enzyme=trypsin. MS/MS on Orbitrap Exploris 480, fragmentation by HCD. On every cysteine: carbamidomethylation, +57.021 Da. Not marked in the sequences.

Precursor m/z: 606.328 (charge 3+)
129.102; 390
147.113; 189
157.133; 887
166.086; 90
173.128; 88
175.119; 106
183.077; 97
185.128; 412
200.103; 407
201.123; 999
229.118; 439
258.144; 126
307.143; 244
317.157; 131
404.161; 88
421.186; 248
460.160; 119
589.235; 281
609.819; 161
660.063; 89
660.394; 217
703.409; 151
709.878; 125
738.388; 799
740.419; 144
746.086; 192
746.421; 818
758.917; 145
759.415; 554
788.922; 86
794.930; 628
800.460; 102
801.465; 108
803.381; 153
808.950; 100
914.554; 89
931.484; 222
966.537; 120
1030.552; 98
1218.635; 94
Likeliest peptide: DLLGSISTVKEDALAER
Certainty: 99%
Theoretical neutral mass: 1815.9578 Da
Intensity explained: 37%
Bond coverage: 8 of 16
Neutral mass: 1815.962 Da
Residues whose order the peaks leave open: D1-L2, S5-I6, S7-T8, E11-E16
Labelled peaks: y1+ = 175.119 | a2+ = 201.123 | b2+ = 229.118 | internal LGS = 258.144 | y11++ = 609.819 | y13++ = 709.878 | y14++ = 738.388 | y15++ = 794.930 | y7+ = 803.381 | y8+ = 931.484 | y9+ = 1030.552 | y11+ = 1218.635